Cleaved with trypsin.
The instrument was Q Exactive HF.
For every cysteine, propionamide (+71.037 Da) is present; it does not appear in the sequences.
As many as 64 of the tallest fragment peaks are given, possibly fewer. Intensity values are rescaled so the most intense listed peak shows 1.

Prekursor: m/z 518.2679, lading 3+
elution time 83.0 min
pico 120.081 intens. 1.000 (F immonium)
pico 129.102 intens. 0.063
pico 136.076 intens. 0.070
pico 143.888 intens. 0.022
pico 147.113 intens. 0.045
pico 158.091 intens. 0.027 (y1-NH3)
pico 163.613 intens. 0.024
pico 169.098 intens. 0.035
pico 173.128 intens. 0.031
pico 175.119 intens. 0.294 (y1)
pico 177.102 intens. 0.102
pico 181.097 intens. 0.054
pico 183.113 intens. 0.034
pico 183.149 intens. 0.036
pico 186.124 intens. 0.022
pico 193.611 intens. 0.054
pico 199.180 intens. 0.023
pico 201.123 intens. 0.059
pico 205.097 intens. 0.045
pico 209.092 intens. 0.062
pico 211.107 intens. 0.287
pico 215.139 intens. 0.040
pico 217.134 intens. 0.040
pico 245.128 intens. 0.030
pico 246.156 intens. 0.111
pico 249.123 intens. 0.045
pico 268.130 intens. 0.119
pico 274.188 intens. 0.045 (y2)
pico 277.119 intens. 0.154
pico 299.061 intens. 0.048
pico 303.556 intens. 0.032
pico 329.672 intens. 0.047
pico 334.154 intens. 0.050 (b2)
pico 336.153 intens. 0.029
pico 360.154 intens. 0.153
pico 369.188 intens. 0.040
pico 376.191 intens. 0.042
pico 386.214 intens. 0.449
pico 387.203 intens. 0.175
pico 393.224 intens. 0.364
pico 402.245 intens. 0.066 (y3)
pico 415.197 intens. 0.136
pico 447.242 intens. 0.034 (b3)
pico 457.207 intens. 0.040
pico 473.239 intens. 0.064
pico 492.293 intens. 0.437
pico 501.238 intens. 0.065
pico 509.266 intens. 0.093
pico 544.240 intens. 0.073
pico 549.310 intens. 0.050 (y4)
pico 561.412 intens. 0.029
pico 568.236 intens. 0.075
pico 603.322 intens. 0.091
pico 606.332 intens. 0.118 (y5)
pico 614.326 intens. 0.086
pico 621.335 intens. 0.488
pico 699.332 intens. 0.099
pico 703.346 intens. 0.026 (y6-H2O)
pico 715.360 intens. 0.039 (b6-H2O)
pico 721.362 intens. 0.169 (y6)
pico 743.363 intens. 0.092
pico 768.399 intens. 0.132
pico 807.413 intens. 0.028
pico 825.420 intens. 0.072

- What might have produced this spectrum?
  #1 FWLQTGVDGFQVR: 99%
Likely interfering peptide: EPPFDLIELDPNR, charge 3, m/z 518.93; its peaks: y3 386.214, y4 501.238, y5 614.326, b6 699.332, y6 743.363